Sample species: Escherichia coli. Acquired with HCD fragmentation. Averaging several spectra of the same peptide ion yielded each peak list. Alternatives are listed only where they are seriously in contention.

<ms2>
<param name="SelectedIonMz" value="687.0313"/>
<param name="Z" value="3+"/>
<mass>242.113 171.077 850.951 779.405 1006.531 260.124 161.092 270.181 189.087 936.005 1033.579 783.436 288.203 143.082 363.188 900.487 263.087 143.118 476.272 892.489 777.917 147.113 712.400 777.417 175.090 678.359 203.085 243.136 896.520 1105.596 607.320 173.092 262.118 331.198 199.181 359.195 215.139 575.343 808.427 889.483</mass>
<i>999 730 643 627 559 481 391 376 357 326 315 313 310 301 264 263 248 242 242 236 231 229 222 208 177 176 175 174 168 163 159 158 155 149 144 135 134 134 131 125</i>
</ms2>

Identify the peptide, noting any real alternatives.
STAVFNMFKHLAHVLSEK (confidence 99%)

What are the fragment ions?
147.11,y1
363.19,y3
476.27,y4
575.34,y5
712.40,y6
783.44,y7
896.52,y8
1033.58,y9
777.42,y13^2
850.95,y14^2
900.49,y15^2
936.01,y16^2
189.09,b2
260.12,b3
359.20,b4
173.09,y3-H2O^2
171.08,b2-H2O
242.11,b3-H2O
161.09,a2
331.20,a4
262.12,internal FN
777.92,y13^2 isotope

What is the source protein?
Protein YciN (yciN, P0AB61), residues 61 to 78.

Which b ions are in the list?
b2, b3 and b4.

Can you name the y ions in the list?
y1, y3, y4, y5, y6, y7, y8, y9, y13, y14, y15 and y16.